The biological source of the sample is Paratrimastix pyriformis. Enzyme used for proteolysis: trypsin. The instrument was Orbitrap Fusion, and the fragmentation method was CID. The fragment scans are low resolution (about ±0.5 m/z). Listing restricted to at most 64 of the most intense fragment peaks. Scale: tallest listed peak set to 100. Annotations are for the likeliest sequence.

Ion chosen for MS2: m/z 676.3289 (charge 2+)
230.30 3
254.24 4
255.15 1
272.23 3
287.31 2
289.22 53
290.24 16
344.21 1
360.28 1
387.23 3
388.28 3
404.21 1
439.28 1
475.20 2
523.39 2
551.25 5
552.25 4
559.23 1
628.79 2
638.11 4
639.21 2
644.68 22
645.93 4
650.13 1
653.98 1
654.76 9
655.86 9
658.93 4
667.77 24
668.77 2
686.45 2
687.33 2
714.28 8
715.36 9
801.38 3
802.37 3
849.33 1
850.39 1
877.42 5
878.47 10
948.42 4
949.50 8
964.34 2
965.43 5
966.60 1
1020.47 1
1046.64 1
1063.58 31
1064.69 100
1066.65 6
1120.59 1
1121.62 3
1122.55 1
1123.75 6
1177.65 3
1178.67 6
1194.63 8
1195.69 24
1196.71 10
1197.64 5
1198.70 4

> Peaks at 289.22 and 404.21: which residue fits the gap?
Here the gap is 114.99, a match for aspartate (D) with its residue mass of 115.03.

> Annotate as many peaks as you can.
289.22 (y3 +GGR) | 404.21 (y4 +D) | 475.20 (y5 +A) | 801.38 (y7 +YY) | 287.31 (b1 +[TMT6plex]-G) | 388.28 (b2 +T) | 551.25 (b3 +Y) | 714.28 (b4 +Y) | 877.42 (b5 +Y) | 948.42 (b6 +A) | 1063.58 (b7 +D) | 1177.65 (b9 +GG) | 272.23 (y3-NH3) | 387.23 (y4-NH3)

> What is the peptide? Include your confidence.
* [TMT6plex]-GTYYYADGGR	0.99

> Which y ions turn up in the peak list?
y3, y4, y5 and y7.